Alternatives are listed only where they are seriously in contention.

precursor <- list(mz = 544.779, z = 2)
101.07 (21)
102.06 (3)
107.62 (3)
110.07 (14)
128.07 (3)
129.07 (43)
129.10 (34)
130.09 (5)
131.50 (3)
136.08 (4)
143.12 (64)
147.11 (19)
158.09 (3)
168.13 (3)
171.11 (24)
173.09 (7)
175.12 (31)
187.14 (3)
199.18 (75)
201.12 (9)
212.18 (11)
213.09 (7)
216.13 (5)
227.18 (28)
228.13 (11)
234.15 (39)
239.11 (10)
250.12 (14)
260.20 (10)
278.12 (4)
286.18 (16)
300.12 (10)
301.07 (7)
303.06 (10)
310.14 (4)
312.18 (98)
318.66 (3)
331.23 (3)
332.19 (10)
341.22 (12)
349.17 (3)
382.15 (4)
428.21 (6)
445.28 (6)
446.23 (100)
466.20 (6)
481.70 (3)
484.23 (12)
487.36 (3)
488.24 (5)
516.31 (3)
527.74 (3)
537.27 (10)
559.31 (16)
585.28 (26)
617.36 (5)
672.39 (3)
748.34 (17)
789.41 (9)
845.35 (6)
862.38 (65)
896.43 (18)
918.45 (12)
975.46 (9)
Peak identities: Imm-H (110.07); Imm-Y (136.08); y1-NH3 (158.09); y1 (175.12); a2 (199.18); b2 (227.18); internal LN (228.13); internal NY-CO (250.12); internal NY (278.12); y2 (312.18); b3 (341.22); y4 (484.23); y8(2+) (488.24); y5 (585.28); y6 (748.34); y7-NH3 (845.35); y7 (862.38); b8-H2O (896.43); y8 (975.46)
Best hit: ILNYTGDHR (99%)
Calculated mass: 1087.5411 Da
Matched intensity: 44%
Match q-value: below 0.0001
Protein match: Uncharacterized HTH-type transcriptional regulator YdhC (ydhC, O05494)
Location: 168-176
Residues whose order the peaks leave open: G6-D7

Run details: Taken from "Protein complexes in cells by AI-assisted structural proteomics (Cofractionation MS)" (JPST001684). The sample was prepared from Bacillus subtilis subsp. subtilis str. 168. Sample conditions: strain: 168. Protein digestion was performed with trypsin. Source instrument: Q Exactive.